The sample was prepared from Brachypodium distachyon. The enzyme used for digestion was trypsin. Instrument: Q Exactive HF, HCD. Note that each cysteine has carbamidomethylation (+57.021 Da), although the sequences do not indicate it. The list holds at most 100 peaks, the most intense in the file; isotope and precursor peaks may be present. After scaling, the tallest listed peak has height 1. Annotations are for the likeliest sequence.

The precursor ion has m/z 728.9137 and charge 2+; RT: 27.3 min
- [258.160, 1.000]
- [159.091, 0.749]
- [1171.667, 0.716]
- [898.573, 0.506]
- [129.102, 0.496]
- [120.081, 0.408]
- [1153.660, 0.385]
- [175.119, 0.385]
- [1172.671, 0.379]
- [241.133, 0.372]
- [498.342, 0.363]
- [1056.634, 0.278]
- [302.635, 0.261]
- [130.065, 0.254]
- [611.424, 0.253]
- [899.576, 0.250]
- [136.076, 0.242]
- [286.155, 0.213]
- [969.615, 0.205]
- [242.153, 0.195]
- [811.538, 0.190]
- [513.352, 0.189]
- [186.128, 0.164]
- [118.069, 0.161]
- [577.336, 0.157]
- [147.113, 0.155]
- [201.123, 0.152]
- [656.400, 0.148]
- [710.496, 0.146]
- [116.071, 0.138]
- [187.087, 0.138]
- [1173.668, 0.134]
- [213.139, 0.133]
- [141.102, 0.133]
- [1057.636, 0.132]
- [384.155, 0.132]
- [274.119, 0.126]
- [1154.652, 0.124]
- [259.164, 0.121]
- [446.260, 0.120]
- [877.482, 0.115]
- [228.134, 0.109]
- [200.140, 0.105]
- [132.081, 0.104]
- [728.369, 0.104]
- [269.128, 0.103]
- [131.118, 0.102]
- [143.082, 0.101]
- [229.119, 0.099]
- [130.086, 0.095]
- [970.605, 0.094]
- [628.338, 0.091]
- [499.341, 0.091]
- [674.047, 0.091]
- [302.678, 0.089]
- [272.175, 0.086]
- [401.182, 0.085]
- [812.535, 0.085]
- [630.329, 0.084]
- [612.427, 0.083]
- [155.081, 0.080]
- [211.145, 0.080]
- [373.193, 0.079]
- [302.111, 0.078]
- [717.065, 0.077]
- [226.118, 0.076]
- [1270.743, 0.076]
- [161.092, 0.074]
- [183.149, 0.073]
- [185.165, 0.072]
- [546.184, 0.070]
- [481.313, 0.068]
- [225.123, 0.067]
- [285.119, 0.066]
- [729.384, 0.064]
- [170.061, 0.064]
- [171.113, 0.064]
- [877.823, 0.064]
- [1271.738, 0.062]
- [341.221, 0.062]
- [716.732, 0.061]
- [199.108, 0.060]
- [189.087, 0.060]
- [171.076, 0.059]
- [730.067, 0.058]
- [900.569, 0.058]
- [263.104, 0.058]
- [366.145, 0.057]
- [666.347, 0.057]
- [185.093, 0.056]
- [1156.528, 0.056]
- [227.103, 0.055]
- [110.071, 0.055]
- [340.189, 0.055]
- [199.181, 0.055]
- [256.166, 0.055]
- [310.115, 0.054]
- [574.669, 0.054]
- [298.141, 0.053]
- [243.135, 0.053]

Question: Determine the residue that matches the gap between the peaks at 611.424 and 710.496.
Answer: Taking the difference yields 99.072, in agreement with valine (V), residue mass 99.068.

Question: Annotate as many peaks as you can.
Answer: 175.12 is y1+ +R, 498.34 is y4+ +PII, 611.42 is y5+ +L, 710.50 is y6+ +V, 811.54 is y7+ +T, 898.57 is y8+ +S, 969.62 is y9+ +A, 1056.63 is y10+ +S, 1171.67 is y11+ +D, 1270.74 is y12+ +V, 286.16 is b2+ +WV, 401.18 is b3+ +D, 481.31 is y4-NH3+, 1153.66 is y11-H2O+, 577.34 is y11-H2O++, 258.16 is a2+, 161.09 is internal ST-CO, 171.08 is internal ST-H2O, 183.15 is internal LP-CO, 189.09 is internal ST, 201.12 is internal TV, 211.15 is internal LP, 159.09 is W immonium, 259.16 is a2+ M+1, 499.34 is y4+ M+1, 612.43 is y5+ M+1, 812.54 is y7+ M+1, 899.58 is y8+ M+1, 1057.64 is y10+ M+1, 1172.67 is y11+ M+1, 1173.67 is y11+ M+2, 1271.74 is y12+ M+1

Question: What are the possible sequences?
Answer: WVDSASTVLPIIR, 99%

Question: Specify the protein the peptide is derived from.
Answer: Carboxypeptidase (LOC100830060, I1GRM5), residues 400 to 412.

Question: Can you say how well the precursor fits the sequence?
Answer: Since the calculated m/z is 728.9116, the error works out to +2.9 ppm.

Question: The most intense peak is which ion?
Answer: The m/z 258.160 peak is a2+, meaning the first 2 residues (WV), charge 1+, minus CO.